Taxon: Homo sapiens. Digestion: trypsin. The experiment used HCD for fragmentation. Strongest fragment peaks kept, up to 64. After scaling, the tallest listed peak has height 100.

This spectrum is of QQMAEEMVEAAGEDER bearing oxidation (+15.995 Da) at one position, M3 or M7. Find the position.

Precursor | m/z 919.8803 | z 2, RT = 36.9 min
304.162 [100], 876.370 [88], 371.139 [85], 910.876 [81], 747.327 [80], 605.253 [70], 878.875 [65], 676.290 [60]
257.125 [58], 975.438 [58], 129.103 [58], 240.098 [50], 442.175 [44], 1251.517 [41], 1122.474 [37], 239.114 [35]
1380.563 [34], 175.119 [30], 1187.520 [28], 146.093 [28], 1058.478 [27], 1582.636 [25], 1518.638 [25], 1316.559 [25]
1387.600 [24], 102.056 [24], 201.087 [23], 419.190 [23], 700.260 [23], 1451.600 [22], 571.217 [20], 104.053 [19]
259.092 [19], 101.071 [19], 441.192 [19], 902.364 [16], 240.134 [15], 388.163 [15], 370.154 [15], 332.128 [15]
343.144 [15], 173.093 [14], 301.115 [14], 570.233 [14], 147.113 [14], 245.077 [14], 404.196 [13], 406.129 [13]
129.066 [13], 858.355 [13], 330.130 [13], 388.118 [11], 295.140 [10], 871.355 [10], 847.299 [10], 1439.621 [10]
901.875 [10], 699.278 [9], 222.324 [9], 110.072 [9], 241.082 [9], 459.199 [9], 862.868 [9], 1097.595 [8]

The site is M7, that is, QQMAEEM[+15.9949]VEAAGEDER. What is seen for y10 at 1122.474, y11 at 1251.517 and y12 at 1380.563 fits M7 and does not fit M3.

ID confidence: very high, 99%
Labelled peaks: a1 101.071, E immonium 102.056, M immonium 104.053, int AG 129.066, int AE-CO 173.093, y1 175.119, int AE 201.087, b2-H2O 239.114, b2-NH3 240.098, int EE-H2O 241.082, int ED 245.077, b2 257.125, int EE 259.092, y2 304.162, int AEE 330.130, int MAE 332.128, b3-H2O 370.154, b3-NH3 371.139, int EEM[+15.9949]-H2O 388.118, b3 388.163, int EEM[+15.9949] 406.129, y3 419.190, b4-H2O 441.192, b4-NH3 442.175, b4 459.199, b5-H2O 570.233, b5-NH3 571.217, y5 605.253, y6 676.290, b6-H2O 699.278, b6-NH3 700.260, y7 747.327, b7-NH3 847.299, y8-H2O 858.355, y8 876.370, parent-H2O++ 910.876, y9 975.438, y10-CH4SO 1058.478, y10 1122.474, y11-CH4SO 1187.520, y11 1251.517, y12-CH4SO 1316.559, y12 1380.563, y13-CH4SO 1387.600, y13 1451.600, y14-CH4SO 1518.638, y14 1582.636